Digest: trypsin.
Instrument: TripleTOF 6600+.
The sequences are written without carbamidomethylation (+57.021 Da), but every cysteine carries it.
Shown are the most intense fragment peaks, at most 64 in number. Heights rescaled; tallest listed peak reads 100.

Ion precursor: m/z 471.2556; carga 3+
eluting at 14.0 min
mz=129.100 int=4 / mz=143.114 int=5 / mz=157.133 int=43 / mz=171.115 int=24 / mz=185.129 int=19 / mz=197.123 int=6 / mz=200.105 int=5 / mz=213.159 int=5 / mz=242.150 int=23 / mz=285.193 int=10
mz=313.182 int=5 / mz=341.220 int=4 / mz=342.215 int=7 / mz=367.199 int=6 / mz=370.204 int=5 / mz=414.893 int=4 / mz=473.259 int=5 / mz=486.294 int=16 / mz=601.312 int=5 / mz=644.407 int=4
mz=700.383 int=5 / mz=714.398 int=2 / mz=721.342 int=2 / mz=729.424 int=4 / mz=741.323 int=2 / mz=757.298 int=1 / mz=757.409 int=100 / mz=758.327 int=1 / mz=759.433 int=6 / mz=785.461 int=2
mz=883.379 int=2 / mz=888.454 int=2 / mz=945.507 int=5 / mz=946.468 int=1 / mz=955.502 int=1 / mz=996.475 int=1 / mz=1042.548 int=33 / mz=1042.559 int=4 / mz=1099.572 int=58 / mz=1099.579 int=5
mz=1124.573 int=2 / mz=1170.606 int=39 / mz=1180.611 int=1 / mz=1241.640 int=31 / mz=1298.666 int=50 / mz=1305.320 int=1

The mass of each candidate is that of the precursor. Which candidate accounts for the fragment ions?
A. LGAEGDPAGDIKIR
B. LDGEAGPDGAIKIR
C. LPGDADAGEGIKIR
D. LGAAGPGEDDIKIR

Option: D; peptide: LGAAGPGEDDIKIR. Number of matched b and y ions: 9 for A, 4 for B, 5 for C and 16 for D.

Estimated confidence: 99%
What each peak is:
1099.572	y10
1298.666	y13
1170.606	y11
1042.548	y9
1241.640	y12
171.115	b2
242.150	b3
285.193	a4
342.215	a5
759.433	y6
945.507	y8
313.182	b4
370.204	b5
473.259	y8²⁺
644.407	y5
883.379	b10
1124.573	b12
996.475	b11